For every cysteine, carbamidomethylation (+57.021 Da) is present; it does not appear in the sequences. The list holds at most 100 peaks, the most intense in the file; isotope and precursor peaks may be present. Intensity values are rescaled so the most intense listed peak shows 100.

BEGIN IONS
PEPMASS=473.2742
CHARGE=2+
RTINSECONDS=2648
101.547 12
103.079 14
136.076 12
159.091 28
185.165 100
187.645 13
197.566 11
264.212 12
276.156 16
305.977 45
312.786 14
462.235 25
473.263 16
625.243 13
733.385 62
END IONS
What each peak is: y(2)+ +EK (276.156), y(3)+ +W (462.235), y(6)+ +SAL (733.385), a(2)+ (185.165), imm. W (159.091)
Proposed peptide: IVSALWEK [fairly high]
Mods: none
Precursor mass error: +0.8 ppm
Backbone bonds with an ion: 3 of 7
Organism: Homo sapiens
Precursor neutral mass: 944.534 Da
Residues the ladder does not order: I1-V2, S3-L5, E7-K8

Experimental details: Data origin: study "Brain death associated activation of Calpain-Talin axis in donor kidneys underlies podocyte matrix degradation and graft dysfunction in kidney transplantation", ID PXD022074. Sample from Homo sapiens. Conditions of this sample: run type: fraction series; material: kidney cortex biopsy, pooled; fraction: gel slice 02. Protease used: trypsin. Measurements were performed with Q Exactive HF as the instrument.